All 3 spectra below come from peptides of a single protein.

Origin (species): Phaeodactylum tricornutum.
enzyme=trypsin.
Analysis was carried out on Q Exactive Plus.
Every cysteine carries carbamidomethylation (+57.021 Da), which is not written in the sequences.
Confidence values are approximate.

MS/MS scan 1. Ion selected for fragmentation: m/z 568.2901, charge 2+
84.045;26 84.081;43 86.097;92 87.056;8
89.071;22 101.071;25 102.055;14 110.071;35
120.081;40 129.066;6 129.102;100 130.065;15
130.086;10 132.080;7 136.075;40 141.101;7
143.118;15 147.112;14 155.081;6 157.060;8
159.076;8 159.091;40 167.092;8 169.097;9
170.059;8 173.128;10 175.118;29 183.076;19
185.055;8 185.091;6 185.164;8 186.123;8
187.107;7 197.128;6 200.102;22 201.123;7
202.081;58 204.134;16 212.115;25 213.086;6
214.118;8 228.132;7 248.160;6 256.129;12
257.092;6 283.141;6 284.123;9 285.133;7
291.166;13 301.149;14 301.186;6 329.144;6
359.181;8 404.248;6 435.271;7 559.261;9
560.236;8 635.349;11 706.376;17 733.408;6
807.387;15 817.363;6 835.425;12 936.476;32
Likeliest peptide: AQTEAAEFIR, confident
Peak annotations: {"84.05": "imm(E-H2O)", "86.10": "imm(L/I)", "101.07": "imm(Q)", "102.06": "imm(E)", "120.08": "imm(F)", "175.12": "y(1)+", "183.08": "b(2)-NH3+", "200.10": "b(2)+", "283.14": "b(3)-H2O+", "284.12": "b(3)-NH3+", "301.15": "b(3)+", "435.27": "y(3)+", "635.35": "y(5)+", "835.43": "y(7)+", "936.48": "y(8)+"}

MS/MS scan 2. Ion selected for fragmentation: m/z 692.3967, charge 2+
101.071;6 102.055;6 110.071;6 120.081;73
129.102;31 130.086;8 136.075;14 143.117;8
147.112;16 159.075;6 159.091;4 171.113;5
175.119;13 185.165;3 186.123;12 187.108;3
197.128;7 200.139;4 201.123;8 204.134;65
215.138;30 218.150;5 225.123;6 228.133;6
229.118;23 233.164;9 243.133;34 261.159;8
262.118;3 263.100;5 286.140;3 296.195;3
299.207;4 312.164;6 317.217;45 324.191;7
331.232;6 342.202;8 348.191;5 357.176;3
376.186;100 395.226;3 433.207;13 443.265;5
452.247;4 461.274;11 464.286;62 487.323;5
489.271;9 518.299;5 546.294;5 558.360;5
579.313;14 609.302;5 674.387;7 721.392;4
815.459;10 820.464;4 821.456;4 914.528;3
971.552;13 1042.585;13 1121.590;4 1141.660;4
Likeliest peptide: ELVAGVEQAGVLAK, confident
Peak annotations: {"101.07": "imm(Q)", "102.06": "a(1)+", "129.10": "y(1)-H2O+", "130.09": "y(1)-NH3+", "147.11": "y(1)+", "200.14": "y(2)-H2O+", "201.12": "y(2)-NH3+", "215.14": "a(2)+", "218.15": "y(2)+", "225.12": "b(2)-H2O+", "228.13": "int VAG", "243.13": "b(2)+", "286.14": "int GVE", "324.19": "b(3)-H2O+", "331.23": "y(3)+", "342.20": "b(3)+", "357.18": "int VEQ", "395.23": "b(4)-H2O+", "452.25": "b(5)-H2O+", "487.32": "y(5)+", "558.36": "y(6)+", "815.46": "y(8)+", "914.53": "y(9)+", "971.55": "y(10)+", "1042.59": "y(11)+", "1141.66": "y(12)+"}

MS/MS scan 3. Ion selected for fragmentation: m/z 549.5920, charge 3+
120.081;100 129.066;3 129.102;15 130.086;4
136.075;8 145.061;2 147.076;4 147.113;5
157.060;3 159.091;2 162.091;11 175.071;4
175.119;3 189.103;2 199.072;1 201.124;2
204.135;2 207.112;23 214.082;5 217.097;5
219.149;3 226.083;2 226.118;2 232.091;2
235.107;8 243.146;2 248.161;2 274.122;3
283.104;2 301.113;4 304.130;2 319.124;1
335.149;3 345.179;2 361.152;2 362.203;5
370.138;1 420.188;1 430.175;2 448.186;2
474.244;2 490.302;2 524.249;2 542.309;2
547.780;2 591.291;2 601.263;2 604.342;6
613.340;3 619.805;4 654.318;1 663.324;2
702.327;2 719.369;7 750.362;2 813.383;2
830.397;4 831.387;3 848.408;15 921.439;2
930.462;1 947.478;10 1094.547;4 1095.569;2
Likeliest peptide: FSSSGSFVEDNKNTK, confident
Peak annotations: {"120.08": "imm(F)", "129.10": "y(1)-H2O+", "130.09": "y(1)-NH3+", "145.06": "int SG", "147.08": "int SS-CO", "147.11": "y(1)+", "157.06": "int SS-H2O", "175.07": "int SS", "207.11": "a(2)+", "214.08": "int SSG-H2O", "217.10": "b(2)-H2O+", "232.09": "int SSG", "235.11": "b(2)+", "243.15": "int NK", "248.16": "y(2)+", "304.13": "b(3)-H2O+", "319.12": "int SSSG", "345.18": "y(3)-NH3+", "362.20": "y(3)+", "448.19": "b(5)-H2O+", "474.24": "y(8)++", "490.30": "y(4)+", "547.78": "y(9)++", "591.29": "y(10)++", "604.34": "y(5)+", "619.81": "y(11)++", "654.32": "y(12)-H2O++", "663.32": "y(12)++", "719.37": "y(6)+", "750.36": "y(14)++", "830.40": "y(7)-H2O+", "831.39": "y(7)-NH3+", "848.41": "y(7)+", "930.46": "y(8)-NH3+", "947.48": "y(8)+", "1094.55": "y(9)+"}

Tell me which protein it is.
ABC1 atypical kinase-like domain-containing protein (PHATRDRAFT_bd474, B7S438).

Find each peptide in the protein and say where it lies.
AQTEAAEFIR (62-71), ELVAGVEQAGVLAK (358-371), FSSSGSFVEDNKNTK (588-602).

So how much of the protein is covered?
39 of 605 amino acid residues (6%).